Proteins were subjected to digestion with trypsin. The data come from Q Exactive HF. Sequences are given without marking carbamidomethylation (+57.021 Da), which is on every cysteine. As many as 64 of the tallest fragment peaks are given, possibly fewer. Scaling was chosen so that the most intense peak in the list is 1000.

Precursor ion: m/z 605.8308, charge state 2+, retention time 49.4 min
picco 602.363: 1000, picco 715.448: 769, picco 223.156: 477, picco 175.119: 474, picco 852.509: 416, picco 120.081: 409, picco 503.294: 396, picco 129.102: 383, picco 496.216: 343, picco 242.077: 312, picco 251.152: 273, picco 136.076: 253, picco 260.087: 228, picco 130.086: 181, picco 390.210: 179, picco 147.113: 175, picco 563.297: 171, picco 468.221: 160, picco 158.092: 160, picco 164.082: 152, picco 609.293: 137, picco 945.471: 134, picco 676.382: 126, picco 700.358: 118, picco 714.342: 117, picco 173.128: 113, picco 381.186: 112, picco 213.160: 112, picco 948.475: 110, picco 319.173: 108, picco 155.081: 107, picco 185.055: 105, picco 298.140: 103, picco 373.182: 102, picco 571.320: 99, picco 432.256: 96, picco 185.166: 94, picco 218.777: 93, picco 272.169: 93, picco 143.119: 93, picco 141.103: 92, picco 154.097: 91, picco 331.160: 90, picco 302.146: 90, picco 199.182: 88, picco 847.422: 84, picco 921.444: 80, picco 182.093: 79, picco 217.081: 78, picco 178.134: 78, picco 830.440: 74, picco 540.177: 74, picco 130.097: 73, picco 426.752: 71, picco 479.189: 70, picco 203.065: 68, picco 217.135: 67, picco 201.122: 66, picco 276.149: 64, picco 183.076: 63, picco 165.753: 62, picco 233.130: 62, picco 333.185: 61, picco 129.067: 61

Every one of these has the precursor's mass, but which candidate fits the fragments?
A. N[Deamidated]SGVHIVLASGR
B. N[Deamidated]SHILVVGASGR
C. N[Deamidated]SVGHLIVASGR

A, namely N[Deamidated]SGVHIVLASGR. Totals of matched b and y ions: 12 for A, 5 for B and 10 for C.

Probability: 0.98
Peak identities:
158.092 → y1-NH3
175.119 → y1
185.055 → b2-H2O
185.166 → int. IV-CO
203.065 → b2
213.160 → int. IV
223.156 → int. HI-CO
242.077 → b3-H2O
251.152 → int. HI
260.087 → b3
302.146 → y3-NH3
319.173 → y3
373.182 → y4-NH3
381.186 → int. SGVH
390.210 → y4
426.752 → y8^2
468.221 → a5
479.189 → b5-NH3
496.216 → b5
503.294 → y5
602.363 → y6
609.293 → b6
715.448 → y7
852.509 → y8